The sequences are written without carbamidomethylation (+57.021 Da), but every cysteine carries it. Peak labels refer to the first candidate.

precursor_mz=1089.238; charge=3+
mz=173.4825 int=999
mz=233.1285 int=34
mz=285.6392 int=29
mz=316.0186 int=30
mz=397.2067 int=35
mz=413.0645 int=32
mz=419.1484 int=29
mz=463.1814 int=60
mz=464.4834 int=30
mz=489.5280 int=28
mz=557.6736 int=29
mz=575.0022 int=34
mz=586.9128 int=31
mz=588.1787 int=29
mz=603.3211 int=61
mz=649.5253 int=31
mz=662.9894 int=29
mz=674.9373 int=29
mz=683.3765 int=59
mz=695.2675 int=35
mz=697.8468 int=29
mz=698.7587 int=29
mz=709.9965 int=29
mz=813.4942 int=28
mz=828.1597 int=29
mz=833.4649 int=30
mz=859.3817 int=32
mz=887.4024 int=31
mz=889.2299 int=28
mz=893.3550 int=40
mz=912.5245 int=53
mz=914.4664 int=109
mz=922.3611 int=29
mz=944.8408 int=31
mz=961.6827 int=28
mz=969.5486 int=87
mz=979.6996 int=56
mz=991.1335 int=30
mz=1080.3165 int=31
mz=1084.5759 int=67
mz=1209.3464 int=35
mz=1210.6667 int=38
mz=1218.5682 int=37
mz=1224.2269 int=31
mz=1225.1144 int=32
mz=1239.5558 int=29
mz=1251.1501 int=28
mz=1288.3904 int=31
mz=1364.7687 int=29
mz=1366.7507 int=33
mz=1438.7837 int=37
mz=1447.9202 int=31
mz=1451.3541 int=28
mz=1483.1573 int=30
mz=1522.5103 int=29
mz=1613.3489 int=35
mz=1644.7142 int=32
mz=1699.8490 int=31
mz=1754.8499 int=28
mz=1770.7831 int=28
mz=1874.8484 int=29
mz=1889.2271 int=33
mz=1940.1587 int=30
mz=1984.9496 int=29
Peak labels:
  603.3211 y6
  912.5245 y9
  969.5486 y10
  1084.5759 y11
  683.3765 y14²⁺
  914.4664 y18²⁺
  1438.7837 b14
Shortlist:
1. KLDEVGADVIELGVPYSDPLADGPVIQGAATR (confidence 60%)

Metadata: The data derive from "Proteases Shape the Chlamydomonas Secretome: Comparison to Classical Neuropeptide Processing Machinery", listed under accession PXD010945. Sample source (organism): Chlamydomonas reinhardtii. Sample conditions: material: soluble secretome of mating gametes; extract: SDS-PAGE gel slice, tryptic digest. Digest: trypsin. Mass spectrometer Orbitrap Fusion, fragmentation HCD.